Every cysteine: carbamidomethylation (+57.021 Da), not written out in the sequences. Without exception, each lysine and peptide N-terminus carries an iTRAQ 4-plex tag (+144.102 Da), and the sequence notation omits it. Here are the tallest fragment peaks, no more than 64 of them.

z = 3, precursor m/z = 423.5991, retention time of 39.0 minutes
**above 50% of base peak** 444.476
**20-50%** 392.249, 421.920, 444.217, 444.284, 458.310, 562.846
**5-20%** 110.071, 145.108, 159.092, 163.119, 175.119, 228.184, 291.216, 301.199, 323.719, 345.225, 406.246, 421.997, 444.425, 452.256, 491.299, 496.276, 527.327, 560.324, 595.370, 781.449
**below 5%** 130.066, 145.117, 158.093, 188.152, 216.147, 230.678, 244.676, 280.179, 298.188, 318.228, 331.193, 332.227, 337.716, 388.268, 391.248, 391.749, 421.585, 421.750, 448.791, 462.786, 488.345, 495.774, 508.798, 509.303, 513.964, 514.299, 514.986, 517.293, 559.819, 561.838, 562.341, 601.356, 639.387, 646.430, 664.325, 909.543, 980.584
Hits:
1. AKWHLGIR [confident]
Modified residues: only the fixed ones | Monoisotopic mass: 1267.7757 Da | Mass error: -0.2 ppm | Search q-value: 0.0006 | Precursor neutral mass: 1267.775 Da | Residues the ladder does not order: none
Peak assignments: 458.31 is y4, 175.12 is y1, 110.07 is H immonium, 406.25 is b4++, 595.37 is y5, 345.23 is y3, 491.30 is b6++, 527.33 is y7++, 781.45 is y6, 159.09 is W immonium, 244.68 is b2++, 158.09 is y1-NH3, 488.35 is b2, 646.43 is a3, 337.72 is b3++, 298.19 is y5++, 462.79 is b5++, 188.15 is a1, 216.15 is b1

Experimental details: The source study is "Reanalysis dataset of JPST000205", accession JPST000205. Sample source (organism): Homo sapiens. iTRAQ 4-plex labelled peptides from HCT116 clones, SCX fractionation, reversed-phase LC-MS/MS on LTQ Orbitrap Velos with HCD (and CID) fragmentation. Experimental condition: strain: HCT116; material: cells; health: colorectal cancer; itraq mix: metastatic clone (116, 117) vs non-metastatic parent clone (114, 115). Digestion: trypsin. Mass spectrometer used: LTQ Orbitrap Velos.